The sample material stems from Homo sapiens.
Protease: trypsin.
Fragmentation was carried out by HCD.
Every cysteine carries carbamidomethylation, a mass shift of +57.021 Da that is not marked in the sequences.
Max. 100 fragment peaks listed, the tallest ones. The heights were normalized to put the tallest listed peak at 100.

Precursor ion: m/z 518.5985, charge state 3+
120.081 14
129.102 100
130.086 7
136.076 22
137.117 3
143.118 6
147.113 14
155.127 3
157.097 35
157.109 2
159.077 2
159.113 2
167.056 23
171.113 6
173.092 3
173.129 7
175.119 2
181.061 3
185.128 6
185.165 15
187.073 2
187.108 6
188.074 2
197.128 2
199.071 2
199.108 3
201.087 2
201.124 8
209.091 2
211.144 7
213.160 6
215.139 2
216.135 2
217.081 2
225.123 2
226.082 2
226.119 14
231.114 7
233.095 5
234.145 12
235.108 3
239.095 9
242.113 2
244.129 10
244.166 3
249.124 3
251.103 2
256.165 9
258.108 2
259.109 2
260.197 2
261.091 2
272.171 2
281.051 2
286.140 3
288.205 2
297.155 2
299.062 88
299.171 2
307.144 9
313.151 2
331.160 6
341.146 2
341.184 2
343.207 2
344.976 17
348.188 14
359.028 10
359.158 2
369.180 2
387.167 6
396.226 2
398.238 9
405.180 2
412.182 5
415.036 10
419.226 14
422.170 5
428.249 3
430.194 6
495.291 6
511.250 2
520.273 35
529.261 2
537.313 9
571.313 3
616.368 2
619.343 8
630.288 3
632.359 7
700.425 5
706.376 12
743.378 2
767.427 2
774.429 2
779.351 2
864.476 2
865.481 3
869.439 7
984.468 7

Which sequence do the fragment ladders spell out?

For precursor m/z 518.5985 and charge 3+: neutral mass 1552.774 Da.

Reading the y ions from the C-terminus, with water plus a proton (19.018) as the start:
y1 147.113: +128.095 = K
y2 234.145: +87.032 = S
y3 348.188: +114.043 = N
y4 419.226: +71.038 = A
y5 520.273: +101.047 = T
y6 619.343: +99.070 = V
y7 706.376: +87.033 = S
y8 869.439: +163.063 = Y
y9 984.468: +115.029 = D
Remainder from the last y ion to MH+: 569.31 = an unread stretch

b ladder, starting at 1.007 for a proton, read from the N-terminus:
b ion 157.097: +156.090 = possibly R, or G + V
b ion 256.165: +99.068 = V

Joining the ladders at b 256.165 and y 984.468: 314.16 = possibly K + W, or Q + W

What the steps support is (156.090 Da)V(314.16 Da)DYSVTANSK; they leave the rest open.

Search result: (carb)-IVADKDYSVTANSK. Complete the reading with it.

Gap 156.090 -> (carb)-I (156.090)
Gap 314.16 -> ADK (314.159)
The peptide's calculated mass is 1552.773 Da.

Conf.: 0.99
Annotation: y1 (147.113) | y2 (234.145) | y3 (348.188) | y4 (419.226) | y5 (520.273) | y6 (619.343) | y7 (706.376) | y8 (869.439) | y9 (984.468) | b1 (157.097) | b2 (256.165) | y1-NH3 (130.086) | y2-H2O (216.135) | y3-NH3 (331.160) | a1 (129.102) | VAD internal (286.140) | DKD internal (359.158) | ADKD internal (430.194) | Imm-Y (136.076)